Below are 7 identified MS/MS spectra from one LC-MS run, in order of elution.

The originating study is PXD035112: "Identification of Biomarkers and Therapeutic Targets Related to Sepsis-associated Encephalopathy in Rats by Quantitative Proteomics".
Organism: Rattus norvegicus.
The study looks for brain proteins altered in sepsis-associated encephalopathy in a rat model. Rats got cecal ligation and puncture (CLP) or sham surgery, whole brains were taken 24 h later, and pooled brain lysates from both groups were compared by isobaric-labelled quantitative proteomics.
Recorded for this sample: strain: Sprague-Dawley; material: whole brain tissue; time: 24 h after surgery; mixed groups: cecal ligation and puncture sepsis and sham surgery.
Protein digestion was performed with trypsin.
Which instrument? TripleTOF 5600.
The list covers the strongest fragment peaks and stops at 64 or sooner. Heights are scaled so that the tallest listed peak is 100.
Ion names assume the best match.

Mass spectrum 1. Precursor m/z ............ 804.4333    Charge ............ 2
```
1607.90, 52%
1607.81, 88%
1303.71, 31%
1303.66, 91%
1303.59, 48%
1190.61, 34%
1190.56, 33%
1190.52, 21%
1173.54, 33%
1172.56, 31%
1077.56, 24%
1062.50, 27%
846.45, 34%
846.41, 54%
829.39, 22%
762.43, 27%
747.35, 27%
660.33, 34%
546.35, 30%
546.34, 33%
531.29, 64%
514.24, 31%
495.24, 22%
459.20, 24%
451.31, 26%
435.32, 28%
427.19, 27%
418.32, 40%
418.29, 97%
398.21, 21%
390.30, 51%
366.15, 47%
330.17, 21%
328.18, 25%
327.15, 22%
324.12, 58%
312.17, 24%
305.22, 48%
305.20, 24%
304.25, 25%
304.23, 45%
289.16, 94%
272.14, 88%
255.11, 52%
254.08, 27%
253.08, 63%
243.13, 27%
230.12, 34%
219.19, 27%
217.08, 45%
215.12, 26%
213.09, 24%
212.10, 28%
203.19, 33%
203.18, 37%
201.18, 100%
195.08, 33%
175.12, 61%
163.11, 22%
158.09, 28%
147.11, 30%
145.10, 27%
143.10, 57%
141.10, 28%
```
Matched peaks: 175.12 [y1 +R], 289.16 [y2 +N], 531.29 [y4 +LE], 660.33 [y5 +E], 747.35 [y6 +S], 1062.50 [y9 +TDV], 1190.56 [y10 +Q], 418.29 [b1 +[+304.2054]-L], 546.35 [b2 +Q], 762.43 [b4 +TD], 1077.56 [b7 +VSE], 158.09 [y1-NH3], 272.14 [y2-NH3], 1172.56 [y10-H2O], 1173.54 [y10-NH3], 390.30 [a1], 330.17 [int. SEL]
Sequence: [+304.2054]-LQTDVSELENR
Match probability: 99%
Alternative assignments: none close
Taxon: Rattus norvegicus
Order taken from the database: T3-D4, L8-E9

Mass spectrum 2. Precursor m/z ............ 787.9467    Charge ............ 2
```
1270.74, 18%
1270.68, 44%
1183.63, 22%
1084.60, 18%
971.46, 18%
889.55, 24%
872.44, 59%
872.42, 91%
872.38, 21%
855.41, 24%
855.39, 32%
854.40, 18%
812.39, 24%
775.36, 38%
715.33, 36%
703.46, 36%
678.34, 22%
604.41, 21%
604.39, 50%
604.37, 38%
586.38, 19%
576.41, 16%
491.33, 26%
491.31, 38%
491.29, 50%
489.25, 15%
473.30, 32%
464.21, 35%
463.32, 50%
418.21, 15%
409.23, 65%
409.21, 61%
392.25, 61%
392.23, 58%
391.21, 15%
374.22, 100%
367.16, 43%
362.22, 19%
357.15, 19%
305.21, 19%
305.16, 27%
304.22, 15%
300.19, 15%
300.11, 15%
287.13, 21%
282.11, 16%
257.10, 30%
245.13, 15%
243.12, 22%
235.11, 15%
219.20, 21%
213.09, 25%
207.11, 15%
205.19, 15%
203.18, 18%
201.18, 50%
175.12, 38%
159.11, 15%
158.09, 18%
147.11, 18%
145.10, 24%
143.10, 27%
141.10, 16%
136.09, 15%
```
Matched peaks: 175.12 [y1 +R], 409.21 [y3 +SF], 775.36 [y7], 872.42 [y8 +P], 1084.60 [y10 +LV], 1183.63 [y11 +V], 392.25 [b1 +[+304.2054]-S], 491.31 [b2 +V], 604.39 [b3 +L], 703.46 [b4 +V], 158.09 [y1-NH3], 305.16 [y2-NH3], 391.21 [y3-H2O], 854.40 [y8-H2O], 855.39 [y8-NH3], 473.30 [b2-H2O], 586.38 [b3-H2O], 463.32 [a2], 576.41 [a3], 464.21 [int. PPGPD]
Sequence: [+304.2054]-SVLVPPGPDSFR
Match probability: 90%
Alternative assignments: none close
Order taken from the database: P6-D9, S10-F11

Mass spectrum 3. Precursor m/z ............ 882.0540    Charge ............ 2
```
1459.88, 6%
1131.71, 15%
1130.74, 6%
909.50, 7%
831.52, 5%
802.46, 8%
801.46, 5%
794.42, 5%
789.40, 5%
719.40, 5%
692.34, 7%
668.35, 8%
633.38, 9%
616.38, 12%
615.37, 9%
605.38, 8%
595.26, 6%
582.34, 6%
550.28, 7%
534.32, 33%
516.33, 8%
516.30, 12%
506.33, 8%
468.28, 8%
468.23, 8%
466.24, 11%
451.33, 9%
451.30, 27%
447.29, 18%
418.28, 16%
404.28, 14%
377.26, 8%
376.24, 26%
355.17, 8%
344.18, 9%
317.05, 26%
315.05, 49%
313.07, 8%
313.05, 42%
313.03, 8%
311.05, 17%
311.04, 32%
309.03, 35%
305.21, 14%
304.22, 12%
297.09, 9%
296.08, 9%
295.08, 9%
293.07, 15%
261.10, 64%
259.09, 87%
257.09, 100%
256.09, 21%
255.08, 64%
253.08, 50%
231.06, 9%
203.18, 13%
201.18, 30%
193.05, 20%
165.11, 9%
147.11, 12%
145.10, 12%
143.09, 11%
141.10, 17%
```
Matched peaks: 451.33 [y1 +K[+304.2054]], 447.29 [b2 +[+304.2054]-AA], 534.32 [b3 +S], 633.38 [b4 +V], 801.46 [b6 +PA], 831.52 [y5-H2O], 516.30 [b3-H2O], 615.37 [b4-H2O], 506.33 [a3]
Sequence: [+304.2054]-AASVPALADLVK[+304.2054]
Match probability: 90%
Alternative assignments: none close
Order taken from the database: A1-A2, P5-A6, L7-V11

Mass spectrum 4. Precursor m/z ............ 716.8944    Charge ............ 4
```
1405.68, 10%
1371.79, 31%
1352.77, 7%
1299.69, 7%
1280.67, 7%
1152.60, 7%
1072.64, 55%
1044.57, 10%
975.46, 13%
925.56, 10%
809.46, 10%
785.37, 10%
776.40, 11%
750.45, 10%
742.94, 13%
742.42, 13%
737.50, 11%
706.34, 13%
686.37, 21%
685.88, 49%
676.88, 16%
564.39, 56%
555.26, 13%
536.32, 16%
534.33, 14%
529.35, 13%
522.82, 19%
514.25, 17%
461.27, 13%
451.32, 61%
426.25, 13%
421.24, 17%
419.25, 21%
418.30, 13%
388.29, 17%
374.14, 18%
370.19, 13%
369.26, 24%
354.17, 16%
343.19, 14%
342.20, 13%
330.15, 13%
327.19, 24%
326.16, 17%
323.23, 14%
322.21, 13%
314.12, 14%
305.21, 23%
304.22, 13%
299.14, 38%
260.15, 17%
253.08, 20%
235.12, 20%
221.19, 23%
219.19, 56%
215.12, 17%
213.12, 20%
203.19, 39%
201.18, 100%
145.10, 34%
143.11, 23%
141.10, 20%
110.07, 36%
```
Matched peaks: 451.32 [y1 +K[+304.2054]], 564.39 [y2 +I], 809.46 [y4 +NM], 737.50 [b1 +[+304.2054]-K[+304.2054]], 369.26 [b1 2+], 925.56 [b3 +MG], 1072.64 [b4 +F], 685.88 [b7 2+ +PSN], 742.42 [b8 2+ +I], 676.88 [b7-H2O 2+]
Sequence: [+304.2054]-K[+304.2054]MGFPSNIVDSAAENMIK[+304.2054]
Match probability: 90%
Alternative assignments: none close
Order taken from the database: M2-G3, P5-N7, V9-E14, N15-M16

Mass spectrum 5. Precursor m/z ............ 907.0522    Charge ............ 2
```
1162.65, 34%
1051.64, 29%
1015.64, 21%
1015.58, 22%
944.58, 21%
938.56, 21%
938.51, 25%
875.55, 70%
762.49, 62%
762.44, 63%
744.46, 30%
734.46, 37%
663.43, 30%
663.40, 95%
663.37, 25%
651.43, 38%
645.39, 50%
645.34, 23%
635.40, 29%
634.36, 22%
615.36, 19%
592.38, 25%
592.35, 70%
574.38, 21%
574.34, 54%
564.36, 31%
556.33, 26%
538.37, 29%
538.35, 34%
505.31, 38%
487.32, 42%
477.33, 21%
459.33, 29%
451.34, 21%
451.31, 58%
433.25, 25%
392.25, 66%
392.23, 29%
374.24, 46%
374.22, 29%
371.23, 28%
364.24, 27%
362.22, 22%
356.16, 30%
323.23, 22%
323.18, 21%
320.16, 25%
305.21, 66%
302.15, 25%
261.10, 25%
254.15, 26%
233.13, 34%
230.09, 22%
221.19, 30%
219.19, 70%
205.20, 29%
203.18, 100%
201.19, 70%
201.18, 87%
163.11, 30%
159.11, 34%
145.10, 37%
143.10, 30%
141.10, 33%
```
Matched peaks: 538.35 [y2 +SK[+304.2054]], 651.43 [y3 +L], 938.56 [y6 +SAE], 1051.64 [y7 +L], 392.25 [b1 +[+304.2054]-S], 592.35 [b3 +LS], 663.40 [b4 +A], 875.55 [b6 +VL], 1162.65 [b9 +SAE], 487.32 [b2-H2O], 574.34 [b3-H2O], 645.39 [b4-H2O], 744.46 [b5-H2O], 944.58 [b7-H2O], 477.33 [a2], 564.36 [a3], 635.40 [a4], 371.23 [int. LSAV]
Sequence: [+304.2054]-SLSAVLSAELSK[+304.2054]
Match probability: 99%
Alternative assignments: none close
Taxon: Rattus norvegicus
Order taken from the database: L2-S3, S7-E9, S11-K12

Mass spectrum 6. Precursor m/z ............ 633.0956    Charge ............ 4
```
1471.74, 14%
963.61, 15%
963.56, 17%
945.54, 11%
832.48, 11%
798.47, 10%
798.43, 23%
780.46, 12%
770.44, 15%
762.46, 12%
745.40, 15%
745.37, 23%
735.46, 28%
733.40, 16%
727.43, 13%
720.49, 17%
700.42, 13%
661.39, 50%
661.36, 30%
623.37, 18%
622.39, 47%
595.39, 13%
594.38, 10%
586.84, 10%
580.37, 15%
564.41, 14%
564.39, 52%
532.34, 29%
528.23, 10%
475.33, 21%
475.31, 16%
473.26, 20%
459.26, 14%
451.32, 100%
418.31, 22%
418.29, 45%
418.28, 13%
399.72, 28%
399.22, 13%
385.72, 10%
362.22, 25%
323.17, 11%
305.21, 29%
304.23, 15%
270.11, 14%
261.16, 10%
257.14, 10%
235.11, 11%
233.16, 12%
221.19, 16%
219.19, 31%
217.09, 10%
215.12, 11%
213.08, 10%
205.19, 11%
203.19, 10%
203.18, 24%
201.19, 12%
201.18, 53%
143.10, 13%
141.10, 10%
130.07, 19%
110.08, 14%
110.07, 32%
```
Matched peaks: 451.32 [y1 +K[+304.2054]], 564.39 [y2 +I], 780.46 [y4 +DT], 418.29 [b1 +[+304.2054]-L], 532.34 [b2 +N], 661.39 [b3 +E], 798.43 [b4 +H], 399.72 [b4 2+], 473.26 [b5 2+ +F], 745.37 [b10 2+], 762.46 [y4-H2O], 1471.74 [b10-H2O], 770.44 [a4], 110.07 [imm(H)]
Sequence: [+304.2054]-LNEHFLNTTDFLDTIK[+304.2054]
Match probability: 90%
Alternative assignments: none close
Order taken from the database: L6-D10, F11-L12, D13-T14

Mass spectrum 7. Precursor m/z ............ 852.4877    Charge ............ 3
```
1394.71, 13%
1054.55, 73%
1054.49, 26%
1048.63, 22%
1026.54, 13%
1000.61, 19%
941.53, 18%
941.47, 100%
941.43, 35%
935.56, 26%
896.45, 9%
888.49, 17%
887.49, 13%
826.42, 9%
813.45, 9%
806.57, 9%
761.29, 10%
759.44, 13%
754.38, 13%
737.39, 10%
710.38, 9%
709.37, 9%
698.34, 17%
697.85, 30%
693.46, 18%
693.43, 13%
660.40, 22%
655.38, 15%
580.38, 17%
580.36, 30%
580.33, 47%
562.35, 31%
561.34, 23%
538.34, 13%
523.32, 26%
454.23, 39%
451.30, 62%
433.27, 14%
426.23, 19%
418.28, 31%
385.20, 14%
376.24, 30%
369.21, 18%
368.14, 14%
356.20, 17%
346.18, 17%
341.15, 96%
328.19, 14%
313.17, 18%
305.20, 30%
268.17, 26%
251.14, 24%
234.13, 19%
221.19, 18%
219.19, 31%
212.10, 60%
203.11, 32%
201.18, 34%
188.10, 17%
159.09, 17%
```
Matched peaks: 580.36 [y2 +EK[+304.2054]], 935.56 [y5 +ELL], 523.32 [b2 +[+304.2054]-AF], 941.47 [b6], 1054.55 [b7 +L], 1394.71 [b10 +PNE], 562.35 [y2-H2O], 737.39 [b4-H2O], 341.15 [int. PNE], 454.23 [int. LPNE]
Sequence: [+304.2054]-AFMTADLPNELIELLEK[+304.2054]
Match probability: 90%
Alternative assignments: none close
Taxon: Rattus norvegicus
Order taken from the database: A1-F2, M3-D6, P8-E10, E13-L15, E16-K17